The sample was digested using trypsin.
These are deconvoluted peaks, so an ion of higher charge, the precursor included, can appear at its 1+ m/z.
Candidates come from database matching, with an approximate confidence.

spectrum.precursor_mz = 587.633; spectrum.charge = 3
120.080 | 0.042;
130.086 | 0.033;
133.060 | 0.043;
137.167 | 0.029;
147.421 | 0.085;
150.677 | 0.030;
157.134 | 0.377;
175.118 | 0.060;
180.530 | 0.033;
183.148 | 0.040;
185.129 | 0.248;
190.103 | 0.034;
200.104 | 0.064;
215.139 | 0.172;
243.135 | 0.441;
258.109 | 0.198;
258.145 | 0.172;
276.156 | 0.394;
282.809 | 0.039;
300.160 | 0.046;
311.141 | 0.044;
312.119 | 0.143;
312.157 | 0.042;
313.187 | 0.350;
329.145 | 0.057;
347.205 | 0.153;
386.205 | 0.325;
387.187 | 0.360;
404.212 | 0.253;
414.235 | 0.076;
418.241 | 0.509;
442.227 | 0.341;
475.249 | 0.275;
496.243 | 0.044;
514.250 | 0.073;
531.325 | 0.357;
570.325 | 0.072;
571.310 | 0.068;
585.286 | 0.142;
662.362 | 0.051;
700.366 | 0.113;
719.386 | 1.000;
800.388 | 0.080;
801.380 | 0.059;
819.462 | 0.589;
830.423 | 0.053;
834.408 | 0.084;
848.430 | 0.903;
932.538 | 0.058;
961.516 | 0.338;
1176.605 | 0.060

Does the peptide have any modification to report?
No modifications to list.

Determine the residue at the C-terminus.
Arginine, symbol R.

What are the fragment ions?
157.134 a2 | 175.118 y1 | 185.129 b2 | 215.139 int(IE-CO) | 243.135 int(IE) | 347.205 y3 | 418.241 y4 | 496.243 b5-H2O | 514.250 b5 | 531.325 y5 | 585.286 b6 | 662.362 y6 | 719.386 y7 | 800.388 b8 | 830.423 y8-H2O | 848.430 y8 | 961.516 y9 | 1176.605 y11

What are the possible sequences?
AIEEAASQIEGMLAATR
Confidence: near certain, 99%

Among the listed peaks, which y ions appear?
y1, y3, y4, y5, y6, y7, y8, y9 and y11.

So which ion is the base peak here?
Ion: y7. m/z: 719.386. Corresponds to the last 7 residues (GMLAATR), charge 1+.

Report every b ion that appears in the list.
b2, b5, b6 and b8.